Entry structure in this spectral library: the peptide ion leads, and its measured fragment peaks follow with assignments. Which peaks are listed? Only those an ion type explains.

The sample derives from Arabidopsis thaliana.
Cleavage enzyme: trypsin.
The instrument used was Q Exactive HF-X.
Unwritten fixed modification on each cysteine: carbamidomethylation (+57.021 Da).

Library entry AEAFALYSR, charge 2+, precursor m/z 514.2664
102.0552 150 immonium E
112.0867 95 immonium R-NH3
120.0807 360 immonium F
136.0754 266 immonium Y
158.0922 300 y1-NH3
173.0919 418 a2
175.1188 999 y1
201.0865 440 b2
245.1262 88 y2-NH3
272.1238 145 b3
290.1476 71 int(AFA)
425.2123 136 y3
538.2980 190 y4
609.3350 318 y5
756.4029 195 y6
827.4402 300 y7
Confidence: secure, 99%

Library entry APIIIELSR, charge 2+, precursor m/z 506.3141
141.1022 467 a2
157.1087 51 y1-H2O
158.0922 45 y1-NH3
169.0973 599 b2
175.1189 226 y1
183.1492 444 int(PI-CO)
199.1804 130 int(II-CO)
211.1440 321 int(PI)
227.1756 75 int(II)
243.1336 51 int(IE)
245.1232 52 y2-NH3
254.1854 36 a3
262.1520 46 y2
264.1701 44 b3-H2O
282.1809 267 b3
324.2284 121 int(PII)
356.2182 45 int(IIE)
358.2072 38 y3-NH3
367.2690 79 a4
375.2350 110 y3
395.2648 83 b4
470.7941 67 y8 2+
504.2776 282 y4
617.3619 812 y5
730.4458 999 y6
843.5297 506 y7
940.5834 42 y8
Confidence: secure, 99%